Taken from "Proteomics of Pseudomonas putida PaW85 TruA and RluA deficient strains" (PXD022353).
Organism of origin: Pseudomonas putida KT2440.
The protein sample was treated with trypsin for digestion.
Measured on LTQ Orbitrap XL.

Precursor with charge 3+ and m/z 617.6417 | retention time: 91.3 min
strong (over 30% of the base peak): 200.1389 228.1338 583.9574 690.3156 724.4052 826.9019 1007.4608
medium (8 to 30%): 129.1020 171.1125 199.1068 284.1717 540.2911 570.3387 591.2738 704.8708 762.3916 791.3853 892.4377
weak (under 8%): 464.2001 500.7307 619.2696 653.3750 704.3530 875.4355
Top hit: TPEDQRDWVAINAAHK [very high]
Modified residues: none | Elemental formula: C80H123N25O26 | Precursor mass error: -2.1 ppm | Backbone bonds with an ion: 8 of 15 | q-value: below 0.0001 | Organism: Pseudomonas putida | Order taken from the database: Q5-V9, N12-A14, H15-K16
Ion assignments: 129.1020 [y1-H2O]; 171.1125 [a2]; 199.1068 [b2]; 284.1717 [y2]; 540.2911 [y5]; 583.9574 [y15+++]; 591.2738 [b10-NH3++]; 653.3750 [y6]; 704.8708 [y12++]; 724.4052 [y7]; 762.3916 [y13++]; 826.9019 [y14++]; 875.4355 [y15++]
Probably mixed in: NLDTSLEESAR (2+), giving 228.1338 [b2]; 704.3530 [y6]; 791.3853 [y7]; 892.4377 [y8]; 1007.4608 [y9]